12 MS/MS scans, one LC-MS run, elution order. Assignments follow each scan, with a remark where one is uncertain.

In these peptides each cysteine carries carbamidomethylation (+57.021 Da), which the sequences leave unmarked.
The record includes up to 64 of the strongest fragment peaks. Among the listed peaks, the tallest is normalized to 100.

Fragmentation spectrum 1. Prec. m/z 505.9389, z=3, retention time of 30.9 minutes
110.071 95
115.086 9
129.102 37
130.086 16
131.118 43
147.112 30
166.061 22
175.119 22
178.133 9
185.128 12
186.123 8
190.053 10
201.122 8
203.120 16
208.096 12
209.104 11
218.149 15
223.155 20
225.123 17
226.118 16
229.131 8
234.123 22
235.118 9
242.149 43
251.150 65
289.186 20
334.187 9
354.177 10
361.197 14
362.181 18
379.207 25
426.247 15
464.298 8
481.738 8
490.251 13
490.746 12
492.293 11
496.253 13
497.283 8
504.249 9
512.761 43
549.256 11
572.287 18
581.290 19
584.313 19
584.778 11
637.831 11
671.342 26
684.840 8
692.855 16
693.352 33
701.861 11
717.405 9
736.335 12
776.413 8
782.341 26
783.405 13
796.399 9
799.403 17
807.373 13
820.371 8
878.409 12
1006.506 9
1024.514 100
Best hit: LQLHPQQSSAHAAK
Estimated confidence: 0.99
Molecular formula: C65H106N22O20; Monoisotopic mass: 1514.7954 Da; Matched intensity: 67%; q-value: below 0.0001; Observed mass: 1514.795 Da; Order not shown by the fragments: P5-Q6
Peaks accounted for:
- 147.112: y_1+
- 218.149: y_2+
- 289.186: y_3+
- 426.247: y_4+
- 497.283: y_5+
- 584.313: y_6+
- 671.342: y_7+
- 799.403: y_8+
- 1024.514: y_10+
- 512.761: y_10++
- 581.290: y_11++
- 637.831: y_12++
- 701.861: y_13++
- 242.149: b_2+
- 492.293: b_4+
- 717.405: b_6+
- 129.102: y_1-H2O+
- 130.086: y_1-NH3+
- 201.122: y_2-NH3+
- 1006.506: y_10-H2O+
- 504.249: y_10-NH3++
- 572.287: y_11-H2O++
- 692.855: y_13-H2O++
- 693.352: y_13-NH3++
- 225.123: b_2-NH3+
- 464.298: a_4+
- 209.104: internal AH
- 223.155: internal LH-CO
- 226.118: internal PQ
- 235.118: internal HP
- 251.150: internal LH
- 354.177: internal PQQ
- 379.207: internal QLH
- 110.071: imm(H)

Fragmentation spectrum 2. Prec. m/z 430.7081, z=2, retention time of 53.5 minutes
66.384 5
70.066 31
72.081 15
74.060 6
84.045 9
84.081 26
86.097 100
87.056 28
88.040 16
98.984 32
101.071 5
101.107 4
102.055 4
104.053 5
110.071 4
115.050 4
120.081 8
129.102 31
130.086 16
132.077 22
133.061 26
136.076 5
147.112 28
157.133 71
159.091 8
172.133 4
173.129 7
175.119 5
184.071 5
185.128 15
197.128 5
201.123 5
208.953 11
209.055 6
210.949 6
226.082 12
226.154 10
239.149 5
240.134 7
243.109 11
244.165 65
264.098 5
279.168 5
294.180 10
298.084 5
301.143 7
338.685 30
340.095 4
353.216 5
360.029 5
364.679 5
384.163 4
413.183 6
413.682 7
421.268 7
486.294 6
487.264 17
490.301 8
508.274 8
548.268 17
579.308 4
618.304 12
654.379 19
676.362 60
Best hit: NQMGWPK
Estimated confidence: 0.95
Molecular formula: C38H57N11O10S; Monoisotopic mass: 859.4011 Da; Matched intensity: 35%; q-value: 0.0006; Observed mass: 859.402 Da; Order not shown by the fragments: N1-Q2, G4-W5
Peaks accounted for:
- 147.112: y_1+
- 244.165: y_2+
- 487.264: y_4+
- 618.304: y_5+
- 243.109: b_2+
- 129.102: y_1-H2O+
- 130.086: y_1-NH3+
- 226.154: y_2-H2O+
- 301.143: y_5-NH3++
- 226.082: b_2-NH3+
- 87.056: a_1+
- 70.066: imm(P)
- 84.045: imm(Q-NH3)
- 84.081: imm(K-NH3)
- 101.071: imm(Q)
- 101.107: imm(K)
- 104.053: imm(M)
- 159.091: imm(W)

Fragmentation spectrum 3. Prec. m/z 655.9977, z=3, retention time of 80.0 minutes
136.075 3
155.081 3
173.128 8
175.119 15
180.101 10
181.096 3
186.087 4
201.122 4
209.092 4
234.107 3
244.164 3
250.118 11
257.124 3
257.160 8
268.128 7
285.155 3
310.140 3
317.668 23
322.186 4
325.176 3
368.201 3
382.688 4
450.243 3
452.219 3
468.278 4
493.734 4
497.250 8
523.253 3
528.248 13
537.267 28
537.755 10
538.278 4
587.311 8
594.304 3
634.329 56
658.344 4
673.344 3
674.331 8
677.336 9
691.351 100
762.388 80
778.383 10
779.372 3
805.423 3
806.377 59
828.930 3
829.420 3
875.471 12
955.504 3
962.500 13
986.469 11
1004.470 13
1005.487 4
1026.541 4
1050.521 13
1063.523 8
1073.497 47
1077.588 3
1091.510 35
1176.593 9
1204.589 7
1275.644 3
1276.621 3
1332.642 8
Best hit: [-17.0265]-QPTPNREPTSLAGPSQFR
Estimated confidence: 0.99
Molecular formula: C85H132N26O28; Monoisotopic mass: 1964.9704 Da; Matched intensity: 73%; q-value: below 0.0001; Observed mass: 1964.971 Da; Order not shown by the fragments: Q1-P2, P4-R6, P14-S15
Peaks accounted for:
- 175.119: y_1+
- 322.186: y_2+
- 450.243: y_3+
- 634.329: y_5+
- 317.668: y_5++
- 691.351: y_6+
- 762.388: y_7+
- 875.471: y_8+
- 962.500: y_9+
- 828.930: y_15++
- 209.092: b_2+
- 310.140: b_3+
- 677.336: b_6+
- 806.377: b_7+
- 452.219: b_8++
- 1004.470: b_9+
- 1091.510: b_10+
- 1204.589: b_11+
- 1332.642: b_13+
- 673.344: y_6-H2O+
- 986.469: b_9-H2O+
- 493.734: b_9-H2O++
- 1073.497: b_10-H2O+
- 181.096: a_2+
- 778.383: a_7+
- 1176.593: a_11+
- 155.081: internal GP
- 173.128: internal SL-CO
- 201.122: internal SL
- 368.201: internal PNR

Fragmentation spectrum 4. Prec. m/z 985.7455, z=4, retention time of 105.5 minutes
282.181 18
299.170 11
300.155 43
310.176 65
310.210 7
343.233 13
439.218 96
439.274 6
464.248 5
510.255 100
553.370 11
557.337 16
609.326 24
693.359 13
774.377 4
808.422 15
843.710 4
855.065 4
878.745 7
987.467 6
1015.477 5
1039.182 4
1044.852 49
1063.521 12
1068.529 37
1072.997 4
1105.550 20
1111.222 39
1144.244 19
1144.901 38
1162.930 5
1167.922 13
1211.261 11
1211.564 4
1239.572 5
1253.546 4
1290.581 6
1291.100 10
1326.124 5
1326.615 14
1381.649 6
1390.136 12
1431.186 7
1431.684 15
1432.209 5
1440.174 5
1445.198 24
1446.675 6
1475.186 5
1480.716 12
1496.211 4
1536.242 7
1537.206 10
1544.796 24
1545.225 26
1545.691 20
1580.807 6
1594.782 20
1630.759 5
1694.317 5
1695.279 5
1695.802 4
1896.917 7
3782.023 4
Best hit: [-17.0265]-QVVEAVQAPVQERPEAEEERDSLGPEQTSSQPLVPK
Estimated confidence: 0.60
Observed mass: 3938.953 Da
Peaks accounted for:
- 343.233: y_3+
- 553.370: y_5+
- 1044.852: y_28+++
- 1068.529: y_29+++
- 1111.222: y_30+++
- 1144.244: y_31+++
- 1167.922: y_32+++
- 310.176: b_3+
- 439.218: b_4+
- 510.255: b_5+
- 609.326: b_6+
- 808.422: b_8+
- 1694.317: b_31++
- 282.181: a_3+
- 299.170: internal AVQ
- 300.155: internal VEA

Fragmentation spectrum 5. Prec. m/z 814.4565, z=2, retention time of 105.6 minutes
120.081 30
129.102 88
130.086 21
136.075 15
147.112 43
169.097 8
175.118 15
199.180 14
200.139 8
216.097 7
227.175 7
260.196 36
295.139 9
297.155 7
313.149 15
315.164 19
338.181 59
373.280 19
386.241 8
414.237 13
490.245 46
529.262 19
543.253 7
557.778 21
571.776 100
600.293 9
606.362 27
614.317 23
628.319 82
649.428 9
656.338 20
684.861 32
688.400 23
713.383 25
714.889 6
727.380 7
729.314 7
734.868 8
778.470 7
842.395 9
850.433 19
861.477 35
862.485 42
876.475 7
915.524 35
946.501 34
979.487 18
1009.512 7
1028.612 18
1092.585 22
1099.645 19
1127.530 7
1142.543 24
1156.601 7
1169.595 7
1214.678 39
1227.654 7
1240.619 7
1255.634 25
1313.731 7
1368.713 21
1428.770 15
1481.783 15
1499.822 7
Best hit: KADVDAIHEYLLLK
Estimated confidence: 0.99
Molecular formula: C75H122N18O22; Monoisotopic mass: 1626.8981 Da; Matched intensity: 66%; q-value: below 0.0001; Observed mass: 1626.898 Da; Order not shown by the fragments: none
Peaks accounted for:
- 147.112: y_1+
- 260.196: y_2+
- 373.280: y_3+
- 649.428: y_5+
- 778.470: y_6+
- 915.524: y_7+
- 1028.612: y_8+
- 1099.645: y_9+
- 1214.678: y_10+
- 1313.731: y_11+
- 1428.770: y_12+
- 714.889: y_12++
- 1499.822: y_13+
- 200.139: b_2+
- 315.164: b_3+
- 414.237: b_4+
- 529.262: b_5+
- 600.293: b_6+
- 713.383: b_7+
- 850.433: b_8+
- 979.487: b_9+
- 490.245: b_9++
- 1142.543: b_10+
- 571.776: b_10++
- 1255.634: b_11+
- 628.319: b_11++
- 1368.713: b_12+
- 684.861: b_12++
- 1481.783: b_13+
- 129.102: y_1-H2O+
- 130.086: y_1-NH3+
- 297.155: b_3-H2O+
- 386.241: a_4+
- 199.180: internal LL-CO
- 227.175: internal LL
- 543.253: internal IHEY
- 136.075: imm(Y)

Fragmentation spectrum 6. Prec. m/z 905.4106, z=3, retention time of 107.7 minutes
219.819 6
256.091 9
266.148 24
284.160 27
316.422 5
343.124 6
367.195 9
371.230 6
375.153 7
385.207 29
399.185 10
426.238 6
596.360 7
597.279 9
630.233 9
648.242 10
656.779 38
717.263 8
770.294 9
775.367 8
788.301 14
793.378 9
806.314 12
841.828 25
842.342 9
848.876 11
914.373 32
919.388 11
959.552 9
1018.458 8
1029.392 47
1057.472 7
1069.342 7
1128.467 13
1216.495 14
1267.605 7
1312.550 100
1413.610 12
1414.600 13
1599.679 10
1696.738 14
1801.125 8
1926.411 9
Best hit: DSASDTASAIVPSVTPSVDSDDESFSK
Estimated confidence: 0.90
Molecular formula: C112H176N28O50; Monoisotopic mass: 2713.2090 Da; Matched intensity: 72%; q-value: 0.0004; Observed mass: 2713.210 Da; Order not shown by the fragments: D1-A7, S8-A9, S13-V14, P16-S17, S20-D22, E23-K27
Peaks accounted for:
- 597.279: y_5+
- 914.373: y_8+
- 1029.392: y_9+
- 1128.467: y_10+
- 1312.550: y_12+
- 656.779: y_12++
- 1413.610: y_13+
- 1599.679: y_15+
- 1696.738: y_16+
- 848.876: y_16++
- 648.242: b_7+
- 806.314: b_9+
- 919.388: b_10+
- 1018.458: b_11+
- 256.091: b_3-H2O+
- 343.124: b_4-H2O+
- 630.233: b_7-H2O+
- 717.263: b_8-H2O+
- 788.301: b_9-H2O+
- 266.148: internal VPS-H2O
- 284.160: internal VPS
- 385.207: internal PSVT
- 399.185: internal PSVD

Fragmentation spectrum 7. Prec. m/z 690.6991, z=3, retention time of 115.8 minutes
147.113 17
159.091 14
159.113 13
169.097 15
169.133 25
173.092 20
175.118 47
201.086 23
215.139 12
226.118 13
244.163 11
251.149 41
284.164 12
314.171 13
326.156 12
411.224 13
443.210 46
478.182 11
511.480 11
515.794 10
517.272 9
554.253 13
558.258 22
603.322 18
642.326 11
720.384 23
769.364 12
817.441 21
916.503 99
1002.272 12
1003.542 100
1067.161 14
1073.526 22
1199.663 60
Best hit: EALPALEM[+15.9949]PVSPVTTTEIR
Estimated confidence: 0.90
Molecular formula: C90H152N22O31S; Monoisotopic mass: 2069.0715 Da; Matched intensity: 53%; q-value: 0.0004; Observed mass: 2069.075 Da; Order not shown by the fragments: E1-A2, A5-M8, P9-V10, P12-V13, T14-I18
Peaks accounted for:
- 175.118: y_1+
- 720.384: y_6+
- 916.503: y_8+
- 1003.542: y_9+
- 1199.663: y_11+
- 201.086: b_2+
- 314.171: b_3+
- 411.224: b_4+
- 173.092: a_2+
- 169.097: internal PA
- 558.258: internal PALEM[+15.9949]

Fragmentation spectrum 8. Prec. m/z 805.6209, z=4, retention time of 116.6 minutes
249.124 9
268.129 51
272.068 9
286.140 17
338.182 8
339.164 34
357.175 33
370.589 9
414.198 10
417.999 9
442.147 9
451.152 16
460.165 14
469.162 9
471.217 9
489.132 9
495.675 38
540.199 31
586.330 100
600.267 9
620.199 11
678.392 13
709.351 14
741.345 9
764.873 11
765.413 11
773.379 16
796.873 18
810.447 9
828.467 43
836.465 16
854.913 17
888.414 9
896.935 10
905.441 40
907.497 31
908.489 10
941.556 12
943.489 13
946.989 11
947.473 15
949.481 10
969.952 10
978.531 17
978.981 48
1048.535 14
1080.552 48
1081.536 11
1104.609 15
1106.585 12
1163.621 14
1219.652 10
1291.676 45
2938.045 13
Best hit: ECSQDESTAAAIFTVQM[+15.9949]DDYLGGKPVQSR
Estimated confidence: 0.90
Molecular formula: C134H211N37O51S2; Monoisotopic mass: 3218.4496 Da; Matched intensity: 36%; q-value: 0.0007; Observed mass: 3218.454 Da; Order not shown by the fragments: E1-D5, E6-I12, V15-Q16, M17-D18, G22-K24, P25-R29
Peaks accounted for:
- 586.330: y_5+
- 828.467: y_8+
- 941.556: y_9+
- 1104.609: y_10+
- 1219.652: y_11+
- 741.345: y_13++
- 854.913: y_15++
- 905.441: y_16++
- 978.981: y_17++
- 620.199: b_5+
- 810.447: y_8-H2O+
- 709.351: y_13-CH4SO++
- 796.873: y_14-NH3++
- 896.935: y_16-NH3++
- 272.068: b_2-H2O+
- 460.165: internal SQDE

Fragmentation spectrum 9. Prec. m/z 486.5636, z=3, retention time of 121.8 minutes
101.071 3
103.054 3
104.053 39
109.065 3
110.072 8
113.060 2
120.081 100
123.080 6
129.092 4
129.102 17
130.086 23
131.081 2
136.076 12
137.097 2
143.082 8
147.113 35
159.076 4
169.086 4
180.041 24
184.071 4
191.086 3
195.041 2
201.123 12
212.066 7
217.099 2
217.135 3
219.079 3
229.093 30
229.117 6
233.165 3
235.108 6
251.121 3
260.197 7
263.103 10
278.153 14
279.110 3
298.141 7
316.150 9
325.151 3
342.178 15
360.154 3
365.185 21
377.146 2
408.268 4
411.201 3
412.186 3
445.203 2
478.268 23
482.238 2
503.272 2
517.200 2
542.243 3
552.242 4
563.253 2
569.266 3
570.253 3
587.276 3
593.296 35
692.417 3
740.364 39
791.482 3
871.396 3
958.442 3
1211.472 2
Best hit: NNLSASMFDLSMK
Estimated confidence: 0.99
Molecular formula: C61H100N16O21S2; Monoisotopic mass: 1456.6690 Da; Matched intensity: 78%; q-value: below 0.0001; Observed mass: 1456.669 Da; Order not shown by the fragments: S4-A5
Peaks accounted for:
- 147.113: y_1+
- 278.153: y_2+
- 365.185: y_3+
- 478.268: y_4+
- 593.296: y_5+
- 740.364: y_6+
- 958.442: y_8+
- 229.093: b_2+
- 342.178: b_3+
- 587.276: b_6+
- 129.102: y_1-H2O+
- 130.086: y_1-NH3+
- 212.066: b_2-NH3+
- 325.151: b_3-NH3+
- 411.201: b_4-H2O+
- 412.186: b_4-NH3+
- 482.238: b_5-H2O+
- 569.266: b_6-H2O+
- 570.253: b_6-NH3+
- 131.081: internal SA-CO
- 159.076: internal SA
- 191.086: internal SM-CO
- 201.123: internal LS
- 219.079: internal SM
- 229.117: internal DL
- 235.108: internal FD-CO
- 263.103: internal FD
- 298.141: internal DLS-H2O
- 316.150: internal DLS
- 377.146: internal SASM
- 104.053: imm(M)
- 120.081: imm(F)

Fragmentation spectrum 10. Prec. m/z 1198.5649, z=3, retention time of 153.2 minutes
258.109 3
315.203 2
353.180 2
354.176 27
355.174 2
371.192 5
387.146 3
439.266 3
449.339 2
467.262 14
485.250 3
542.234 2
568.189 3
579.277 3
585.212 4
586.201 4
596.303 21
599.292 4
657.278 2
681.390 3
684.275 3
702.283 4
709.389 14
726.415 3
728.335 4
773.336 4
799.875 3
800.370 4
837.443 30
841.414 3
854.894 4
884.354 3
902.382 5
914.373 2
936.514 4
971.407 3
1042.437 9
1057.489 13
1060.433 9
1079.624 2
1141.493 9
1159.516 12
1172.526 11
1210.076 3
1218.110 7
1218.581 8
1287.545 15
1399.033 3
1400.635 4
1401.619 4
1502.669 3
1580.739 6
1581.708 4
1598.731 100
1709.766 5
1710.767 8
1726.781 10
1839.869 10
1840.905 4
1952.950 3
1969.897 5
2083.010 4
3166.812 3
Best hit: QEESEVAESAVPQQLELQPTIDDSELENYFR
Estimated confidence: 0.99
Molecular formula: C154H237N39O60; Monoisotopic mass: 3592.6693 Da; Matched intensity: 78%; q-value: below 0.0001; Observed mass: 3592.673 Da; Order not shown by the fragments: Q1-E2, S4-V6, S9-A10, P12-E16, P19-T20, S24-E25, Y29-R31
Peaks accounted for:
- 485.250: y_3+
- 599.292: y_4+
- 728.335: y_5+
- 841.414: y_6+
- 1057.489: y_8+
- 1172.526: y_9+
- 1287.545: y_10+
- 1400.635: y_11+
- 1598.731: y_13+
- 799.875: y_13++
- 1726.781: y_14+
- 1839.869: y_15+
- 1218.110: y_20++
- 258.109: b_2+
- 387.146: b_3+
- 702.283: b_6+
- 773.336: b_7+
- 902.382: b_8+
- 1060.433: b_10+
- 1159.516: b_11+
- 1580.739: y_13-H2O+
- 1581.708: y_13-NH3+
- 1709.766: y_14-NH3+
- 854.894: y_14-H2O++
- 585.212: b_5-H2O+
- 586.201: b_5-NH3+
- 684.275: b_6-H2O+
- 884.354: b_8-H2O+
- 971.407: b_9-H2O+
- 1042.437: b_10-H2O+
- 1141.493: b_11-H2O+
- 353.180: internal QLE-H2O
- 354.176: internal PQQ
- 371.192: internal QLE
- 467.262: internal PQQL
- 596.303: internal PQQLE
- 709.389: internal PQQLEL
- 800.370: y_13++ iso1
- 1710.767: y_14-NH3+ iso1

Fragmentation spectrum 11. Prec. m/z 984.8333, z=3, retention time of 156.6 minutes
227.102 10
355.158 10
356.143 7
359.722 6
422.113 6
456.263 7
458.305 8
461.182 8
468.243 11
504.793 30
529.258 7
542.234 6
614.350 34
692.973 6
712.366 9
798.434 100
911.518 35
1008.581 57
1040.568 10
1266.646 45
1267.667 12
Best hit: SILGDMLVTQALDSQNPEELPSPEQLK
Estimated confidence: 0.60
Observed mass: 2951.478 Da
Peaks accounted for:
- 614.350: y_5+
- 798.434: y_7+
- 911.518: y_8+
- 456.263: y_8++
- 1040.568: y_9+
- 1266.646: y_11+
- 468.243: b_5-H2O+
- 712.366: b_7-H2O+
- 227.102: internal PE
- 355.158: internal PEQ
- 356.143: internal PEE

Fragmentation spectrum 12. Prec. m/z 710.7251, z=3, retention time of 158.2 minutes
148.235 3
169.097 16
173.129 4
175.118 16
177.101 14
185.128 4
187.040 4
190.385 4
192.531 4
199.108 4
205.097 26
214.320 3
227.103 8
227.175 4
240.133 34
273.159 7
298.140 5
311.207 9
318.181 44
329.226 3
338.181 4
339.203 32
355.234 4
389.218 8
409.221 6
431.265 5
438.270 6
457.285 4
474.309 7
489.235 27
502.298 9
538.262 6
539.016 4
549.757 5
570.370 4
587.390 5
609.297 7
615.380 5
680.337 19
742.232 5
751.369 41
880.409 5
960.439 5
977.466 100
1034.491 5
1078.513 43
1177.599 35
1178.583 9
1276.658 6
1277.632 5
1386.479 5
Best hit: GFLLALPAAVVTPEAAAEAYR
Estimated confidence: 0.99
Molecular formula: C99H156N24O28; Monoisotopic mass: 2129.1521 Da; Matched intensity: 85%; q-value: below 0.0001; Observed mass: 2129.153 Da; Order not shown by the fragments: G1-F2, P7-A9
Peaks accounted for:
- 175.118: y_1+
- 338.181: y_2+
- 409.221: y_3+
- 538.262: y_4+
- 609.297: y_5+
- 680.337: y_6+
- 751.369: y_7+
- 880.409: y_8+
- 977.466: y_9+
- 489.235: y_9++
- 1078.513: y_10+
- 1177.599: y_11+
- 1276.658: y_12+
- 205.097: b_2+
- 318.181: b_3+
- 431.265: b_4+
- 502.298: b_5+
- 615.380: b_6+
- 960.439: y_9-NH3+
- 177.101: a_2+
- 474.309: a_5+
- 587.390: a_6+
- 169.097: internal PA
- 185.128: internal LA
- 199.108: internal TP
- 227.103: internal PE
- 227.175: internal LL
- 240.133: internal PAA
- 298.140: internal PEA
- 339.203: internal PAAV
- 438.270: internal PAAVV

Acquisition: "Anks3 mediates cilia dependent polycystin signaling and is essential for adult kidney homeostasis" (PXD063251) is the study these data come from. Sample origin: Mus musculus. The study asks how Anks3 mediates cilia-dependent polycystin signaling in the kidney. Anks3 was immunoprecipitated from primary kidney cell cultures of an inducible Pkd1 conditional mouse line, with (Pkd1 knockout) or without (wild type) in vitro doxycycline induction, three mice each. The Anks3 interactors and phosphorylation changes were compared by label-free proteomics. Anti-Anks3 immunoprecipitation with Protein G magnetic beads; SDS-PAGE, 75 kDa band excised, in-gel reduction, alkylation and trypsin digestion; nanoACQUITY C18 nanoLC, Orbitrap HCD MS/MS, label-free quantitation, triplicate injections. The sample: strain: Pkd1 flox/flox; Pax8rtTA; TetOCre; material: primary kidney cell culture; extract: anti-Anks3 immunoprecipitate, 75 kDa gel band. Enzyme: trypsin. The data come from Q Exactive Plus.